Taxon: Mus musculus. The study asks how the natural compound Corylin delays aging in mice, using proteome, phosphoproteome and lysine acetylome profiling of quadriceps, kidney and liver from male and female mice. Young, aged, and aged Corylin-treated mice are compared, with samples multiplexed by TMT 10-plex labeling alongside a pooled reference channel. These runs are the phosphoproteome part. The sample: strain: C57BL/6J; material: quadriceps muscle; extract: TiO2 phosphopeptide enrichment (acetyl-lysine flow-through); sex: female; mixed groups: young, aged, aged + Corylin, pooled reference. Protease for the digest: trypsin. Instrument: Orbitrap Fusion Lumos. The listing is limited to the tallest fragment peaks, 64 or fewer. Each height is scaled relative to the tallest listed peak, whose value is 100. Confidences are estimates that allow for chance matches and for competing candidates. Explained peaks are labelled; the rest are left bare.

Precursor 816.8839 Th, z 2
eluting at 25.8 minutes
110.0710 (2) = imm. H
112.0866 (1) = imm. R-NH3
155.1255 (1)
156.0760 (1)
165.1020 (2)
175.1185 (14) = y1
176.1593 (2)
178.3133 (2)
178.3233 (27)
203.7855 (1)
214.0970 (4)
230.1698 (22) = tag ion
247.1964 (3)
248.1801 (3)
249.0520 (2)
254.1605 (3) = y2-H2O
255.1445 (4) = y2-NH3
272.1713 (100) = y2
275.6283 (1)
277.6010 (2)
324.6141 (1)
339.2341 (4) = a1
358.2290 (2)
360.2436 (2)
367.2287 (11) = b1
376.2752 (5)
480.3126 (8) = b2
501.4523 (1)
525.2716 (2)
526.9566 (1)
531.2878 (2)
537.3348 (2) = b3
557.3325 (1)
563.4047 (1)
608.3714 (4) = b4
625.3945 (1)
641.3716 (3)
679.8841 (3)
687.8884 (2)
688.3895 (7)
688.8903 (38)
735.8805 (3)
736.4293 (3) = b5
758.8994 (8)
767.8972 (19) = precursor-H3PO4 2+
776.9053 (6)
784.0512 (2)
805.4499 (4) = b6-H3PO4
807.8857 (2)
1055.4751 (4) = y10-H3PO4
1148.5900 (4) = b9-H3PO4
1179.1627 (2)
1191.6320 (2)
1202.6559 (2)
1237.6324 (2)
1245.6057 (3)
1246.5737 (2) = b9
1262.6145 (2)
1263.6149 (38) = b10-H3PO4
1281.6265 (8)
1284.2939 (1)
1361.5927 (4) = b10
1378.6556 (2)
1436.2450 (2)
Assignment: [+229.1629]-HIGAQS[+79.9663]VEDDPR
P(correct): 99%
Error: +1.5 ppm; Bond coverage: 8 of 11; Protein's organism: Mus musculus; Precursor neutral mass: 1631.753 Da; Order taken from the database: S6-D9